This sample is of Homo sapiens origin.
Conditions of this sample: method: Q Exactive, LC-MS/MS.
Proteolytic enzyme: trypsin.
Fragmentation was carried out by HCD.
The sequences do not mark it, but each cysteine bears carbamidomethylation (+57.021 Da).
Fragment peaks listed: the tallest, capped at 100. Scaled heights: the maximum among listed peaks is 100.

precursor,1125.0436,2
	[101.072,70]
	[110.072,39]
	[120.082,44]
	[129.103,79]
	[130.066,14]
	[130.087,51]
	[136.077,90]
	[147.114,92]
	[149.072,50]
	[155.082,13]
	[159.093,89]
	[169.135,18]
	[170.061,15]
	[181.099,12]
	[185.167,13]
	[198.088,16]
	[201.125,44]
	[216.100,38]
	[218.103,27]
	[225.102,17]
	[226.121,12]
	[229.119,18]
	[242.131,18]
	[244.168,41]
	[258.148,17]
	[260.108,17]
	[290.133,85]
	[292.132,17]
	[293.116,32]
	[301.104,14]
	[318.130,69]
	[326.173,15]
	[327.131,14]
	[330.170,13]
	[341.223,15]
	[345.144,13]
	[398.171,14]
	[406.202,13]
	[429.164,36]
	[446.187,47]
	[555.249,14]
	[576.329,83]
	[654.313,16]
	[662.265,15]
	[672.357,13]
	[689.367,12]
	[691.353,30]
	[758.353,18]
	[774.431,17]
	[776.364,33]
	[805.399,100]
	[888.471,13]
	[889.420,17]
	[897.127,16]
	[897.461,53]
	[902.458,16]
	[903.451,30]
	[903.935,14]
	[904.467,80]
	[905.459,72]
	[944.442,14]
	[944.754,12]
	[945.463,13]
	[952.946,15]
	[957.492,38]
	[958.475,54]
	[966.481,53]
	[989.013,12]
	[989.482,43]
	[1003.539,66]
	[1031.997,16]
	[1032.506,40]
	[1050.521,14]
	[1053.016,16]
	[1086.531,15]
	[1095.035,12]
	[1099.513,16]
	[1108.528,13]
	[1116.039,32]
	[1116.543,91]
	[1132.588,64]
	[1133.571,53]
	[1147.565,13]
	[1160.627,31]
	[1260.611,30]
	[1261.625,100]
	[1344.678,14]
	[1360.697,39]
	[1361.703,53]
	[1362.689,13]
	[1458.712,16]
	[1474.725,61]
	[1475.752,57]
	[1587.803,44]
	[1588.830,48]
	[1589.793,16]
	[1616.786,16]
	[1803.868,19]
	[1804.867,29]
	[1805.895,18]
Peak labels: 147.114 y1 | 576.329 y4 | 691.353 y5 | 805.399 y6 | 904.467 y7 | 1003.539 y8 | 1132.588 y9 | 1261.625 y10 | 1360.697 y11 | 1474.725 y12 | 1587.803 y13 | 902.458 y15++ | 966.481 y16++ | 1031.997 y17++ | 318.130 b2 | 446.187 b3 | 662.265 b5 | 129.103 y1-H2O | 130.087 y1-NH3 | 957.492 y16-H2O++ | 429.164 b3-NH3 | 290.133 a2 | 1116.039 precursor-H2O++ | 1116.543 precursor-NH3++ | 198.088 int QS-H2O | 201.125 int VE-CO | 216.100 int QS | 229.119 int VE | 260.108 int MQ | 327.131 int QSE-H2O | 330.170 int SEL | 345.144 int QSE | 101.072 imm. Q | 159.093 imm. W | 1361.703 y11 13C
Peptide call: WMQSELNVEEVVNDRSWK
P(correct): 99%
Mods: none; Molecular formula: C98H149N27O32S; Calculated monoisotopic mass: 2248.0583 Da; Error: +6.4 ppm; Backbone bonds with an ion: 14 of 17; From protein: Protein MIX23 (MIX23, Q4VC31); Precursor neutral mass: 2248.073 Da; Order taken from the database: S4-E5, R15-W17